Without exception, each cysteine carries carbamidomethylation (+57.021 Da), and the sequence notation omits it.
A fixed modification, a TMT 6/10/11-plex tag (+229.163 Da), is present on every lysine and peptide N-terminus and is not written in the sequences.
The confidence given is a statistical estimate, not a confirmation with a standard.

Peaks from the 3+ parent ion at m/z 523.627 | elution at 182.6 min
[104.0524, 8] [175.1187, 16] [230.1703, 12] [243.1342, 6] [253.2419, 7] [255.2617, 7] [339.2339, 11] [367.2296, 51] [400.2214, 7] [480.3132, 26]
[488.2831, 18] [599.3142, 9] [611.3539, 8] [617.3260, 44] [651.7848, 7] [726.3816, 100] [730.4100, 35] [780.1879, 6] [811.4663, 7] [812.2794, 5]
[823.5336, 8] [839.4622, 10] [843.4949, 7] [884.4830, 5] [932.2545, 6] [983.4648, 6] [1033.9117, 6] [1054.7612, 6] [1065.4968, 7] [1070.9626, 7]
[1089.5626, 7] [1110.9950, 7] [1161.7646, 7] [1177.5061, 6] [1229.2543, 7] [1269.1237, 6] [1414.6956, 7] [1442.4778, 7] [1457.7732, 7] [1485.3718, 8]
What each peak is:
  104.0524 immonium M
  175.1187 y1
  230.1703 whole tag
  243.1342 internal-LE
  339.2339 a1
  367.2296 b1
  400.2214 y3-NH3
  480.3132 b2
  488.2831 y4
  599.3142 y5-H2O
  611.3539 b3
  617.3260 y5
  726.3816 b4
  730.4100 y6
  811.4663 a5
  839.4622 b5
  843.4949 y7
  1089.5626 y9
First choice: HIMDILEALER, confident, 99%
Elemental formula: C66[13C]4H118N17[15N]O20S
Monoisotopic mass: 1567.8595 Da
Backbone bonds with an ion: 8 of 10
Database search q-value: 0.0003
From protein: Uncharacterized protein (MGAL_10B041017, A0A8B6F4A9)
Position in protein: 51-61
Taxon: Mytilus galloprovincialis
Order not fixed by the main ion series: A8-E10

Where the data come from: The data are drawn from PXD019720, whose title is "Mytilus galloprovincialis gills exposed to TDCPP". Organism: Mytilus galloprovincialis. Sample details: run type: fraction series; material: gills; mixed conditions: control, solvent control (acetone) and TDCPP 10 µg/L at 7 and 28 days; extract: high pH reversed-phase peptide fraction; fraction: fraction 5. The protease here was trypsin. Spectrometer: LTQ Orbitrap Elite.